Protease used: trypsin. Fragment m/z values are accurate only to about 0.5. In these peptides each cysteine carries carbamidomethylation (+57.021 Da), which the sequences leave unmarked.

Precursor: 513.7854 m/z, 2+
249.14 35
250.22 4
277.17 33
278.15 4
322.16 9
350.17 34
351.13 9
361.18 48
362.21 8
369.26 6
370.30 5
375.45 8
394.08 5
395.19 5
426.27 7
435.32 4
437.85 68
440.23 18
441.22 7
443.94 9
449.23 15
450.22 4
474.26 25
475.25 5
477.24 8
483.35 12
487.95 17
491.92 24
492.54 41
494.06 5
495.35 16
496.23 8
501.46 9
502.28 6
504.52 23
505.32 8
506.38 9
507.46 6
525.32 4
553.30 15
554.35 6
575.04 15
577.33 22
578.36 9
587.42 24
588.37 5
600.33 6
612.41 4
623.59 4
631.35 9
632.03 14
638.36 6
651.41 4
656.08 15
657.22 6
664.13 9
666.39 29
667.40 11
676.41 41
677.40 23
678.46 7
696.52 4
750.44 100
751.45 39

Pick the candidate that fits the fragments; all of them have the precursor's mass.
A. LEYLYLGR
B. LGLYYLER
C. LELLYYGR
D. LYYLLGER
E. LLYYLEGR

Select D (LYYLLGER).

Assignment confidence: 0.98
Assigned peaks:
- 361.18: y3
- 474.26: y4
- 587.42: y5
- 750.44: y6
- 277.17: b2
- 440.23: b3
- 553.30: b4
- 666.39: b5
- 249.14: a2
- 525.32: a4
- 638.36: a5
- 362.21: y3 isotope
- 441.22: b3 isotope
- 475.25: y4 isotope
- 554.35: b4 isotope
- 588.37: y5 isotope
- 667.40: b5 isotope
- 751.45: y6 isotope